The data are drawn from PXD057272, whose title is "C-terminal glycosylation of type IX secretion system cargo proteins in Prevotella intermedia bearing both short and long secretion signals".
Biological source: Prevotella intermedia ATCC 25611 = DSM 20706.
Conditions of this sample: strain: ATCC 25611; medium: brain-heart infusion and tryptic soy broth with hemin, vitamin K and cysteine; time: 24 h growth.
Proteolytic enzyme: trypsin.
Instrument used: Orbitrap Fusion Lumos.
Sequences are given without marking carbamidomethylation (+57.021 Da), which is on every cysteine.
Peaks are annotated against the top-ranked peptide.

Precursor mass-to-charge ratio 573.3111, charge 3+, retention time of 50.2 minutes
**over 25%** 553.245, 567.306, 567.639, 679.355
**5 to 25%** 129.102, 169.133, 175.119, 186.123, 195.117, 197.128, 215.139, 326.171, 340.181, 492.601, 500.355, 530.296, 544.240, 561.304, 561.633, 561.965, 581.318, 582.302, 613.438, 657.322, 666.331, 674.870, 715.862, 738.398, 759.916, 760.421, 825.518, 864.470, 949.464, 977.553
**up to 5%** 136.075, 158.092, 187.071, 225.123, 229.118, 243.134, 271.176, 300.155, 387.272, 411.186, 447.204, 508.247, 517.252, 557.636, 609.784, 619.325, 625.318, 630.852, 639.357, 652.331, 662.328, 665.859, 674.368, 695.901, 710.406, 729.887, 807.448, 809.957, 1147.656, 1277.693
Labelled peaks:
175.119  y1
387.272  y3
500.355  y4
613.438  y5
581.318  y10 2+
630.852  y11 2+
674.368  y12 2+
738.398  y13 2+
492.601  y13 3+
530.296  y14 3+
243.134  b2
158.092  y1-NH3
271.176  y2-NH3
665.859  y12-NH3 2+
729.887  y13-NH3 2+
225.123  b2-H2O
215.139  a2
567.306  precursor-H2O 3+
567.639  precursor-NH3 3+
674.870  y12 2+ iso1
Leading candidate: ELQSVGIQPDILVLR with a calcium ion in place of two protons (+37.947 Da) (unlocalised) (confidence 90%)
Observed mass: 1716.911 Da